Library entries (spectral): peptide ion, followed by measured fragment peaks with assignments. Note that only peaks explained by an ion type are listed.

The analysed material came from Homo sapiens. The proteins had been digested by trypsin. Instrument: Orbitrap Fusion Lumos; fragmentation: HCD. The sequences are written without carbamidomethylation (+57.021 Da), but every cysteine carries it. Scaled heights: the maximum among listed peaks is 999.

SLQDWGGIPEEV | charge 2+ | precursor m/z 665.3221
118.087	102	y(1)
159.092	76	imm W
173.129	216	a(2)
183.114	106	b(2)-H2O
199.108	218	int. PE-CO
201.124	114	b(2)
227.103	586	int. PE
229.119	394	y(2)-H2O
231.099	95	int. EE-CO
244.094	138	int. QD
247.131	82	y(2)
259.093	56	int. EE
301.130	55	int. WGG
356.147	559	int. PEE
358.163	57	y(3)-H2O
416.158	94	int. DWGG
444.211	125	b(4)
455.215	137	y(4)-H2O
473.226	999	y(4)
602.294	57	a(5)
612.279	65	b(5)-H2O
630.289	76	b(5)
726.322	109	b(7)-H2O
727.314	64	b(7)-NH3
744.330	156	b(7)
829.418	56	a(8)
839.399	94	b(8)-H2O
857.414	127	b(8)
How sure: 0.99

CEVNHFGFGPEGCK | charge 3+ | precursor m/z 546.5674
147.114	266	y(1)
155.082	185	int. GP
252.111	179	int. NH
262.087	541	a(2)
290.083	379	b(2)
295.636	335	y(5)^2
307.145	258	y(2)
320.631	167	b(5)^2
351.180	213	int. VNH
364.167	561	y(3)
475.201	179	y(4)-H2O
493.212	259	y(4)
503.196	158	b(4)
568.258	233	y(10)^2
590.265	581	y(5)
612.260	184	a(5)
640.256	285	b(5)
647.287	916	y(6)
666.300	153	y(12)-NH3^2
794.356	288	y(7)
827.320	221	b(7)-NH3
851.376	999	y(8)
998.445	554	y(9)
How sure: 0.99